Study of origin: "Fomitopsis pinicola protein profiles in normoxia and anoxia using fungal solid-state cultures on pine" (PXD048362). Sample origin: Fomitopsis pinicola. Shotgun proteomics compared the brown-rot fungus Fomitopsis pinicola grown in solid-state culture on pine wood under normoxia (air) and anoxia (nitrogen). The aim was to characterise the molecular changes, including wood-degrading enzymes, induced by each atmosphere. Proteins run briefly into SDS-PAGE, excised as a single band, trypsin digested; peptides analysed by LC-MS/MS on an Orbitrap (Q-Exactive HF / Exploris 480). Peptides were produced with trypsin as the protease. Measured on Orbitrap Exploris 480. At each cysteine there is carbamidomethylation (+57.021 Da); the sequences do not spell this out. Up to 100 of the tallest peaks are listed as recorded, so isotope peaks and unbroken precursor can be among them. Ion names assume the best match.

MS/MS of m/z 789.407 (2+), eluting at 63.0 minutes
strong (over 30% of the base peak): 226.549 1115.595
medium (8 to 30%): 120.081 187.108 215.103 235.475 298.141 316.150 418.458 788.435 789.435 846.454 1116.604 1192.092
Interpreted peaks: 846.454 (y8), 1115.595 (y11 +PTA), 215.103 (b2 +DV), 316.150 (b3 +T), 298.141 (b3-18), 187.108 (a2), 120.081 (imm F), 1116.604 (y11 isotope)
Candidate: DVTFPTAPSTEITAK - good, 90%
Mods: none | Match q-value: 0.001 | Residues whose order the peaks leave open: D1-V2, P5-A7, P8-K15